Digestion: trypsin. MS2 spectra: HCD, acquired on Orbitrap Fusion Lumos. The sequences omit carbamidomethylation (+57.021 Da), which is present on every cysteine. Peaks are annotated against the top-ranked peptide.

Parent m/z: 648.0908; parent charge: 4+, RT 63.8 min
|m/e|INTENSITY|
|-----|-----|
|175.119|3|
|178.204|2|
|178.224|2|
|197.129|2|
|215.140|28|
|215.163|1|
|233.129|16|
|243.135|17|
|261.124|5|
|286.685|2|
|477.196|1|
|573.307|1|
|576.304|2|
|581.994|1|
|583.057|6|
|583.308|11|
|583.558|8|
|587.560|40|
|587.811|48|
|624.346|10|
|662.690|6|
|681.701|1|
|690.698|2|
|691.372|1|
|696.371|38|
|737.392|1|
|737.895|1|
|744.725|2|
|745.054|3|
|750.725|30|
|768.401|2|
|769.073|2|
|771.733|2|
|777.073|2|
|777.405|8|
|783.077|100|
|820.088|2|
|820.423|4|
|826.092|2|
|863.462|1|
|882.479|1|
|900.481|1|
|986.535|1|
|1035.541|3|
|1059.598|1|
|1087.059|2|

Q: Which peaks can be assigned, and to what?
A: y1 175.12; y4(2+) 286.69; y9(2+) 573.31; y12(2+) 737.39; y15(3+) 624.35; y16(3+) 662.69; y17(3+) 696.37; y18(3+) 750.73; y19(3+) 783.08; y19(4+) 587.56; y20(3+) 826.09; b2 243.14; y17-17(2+) 1035.54; a2 215.14; internal PY-28 233.13; internal PY 261.12; internal PYTD 477.20; y19(4+) isotope 587.81; y12(2+) isotope 737.90

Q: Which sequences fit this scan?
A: LEPYTDQLRTQVNTQTEQLRR
Chance of being right: 99%
Not ruled out: n/a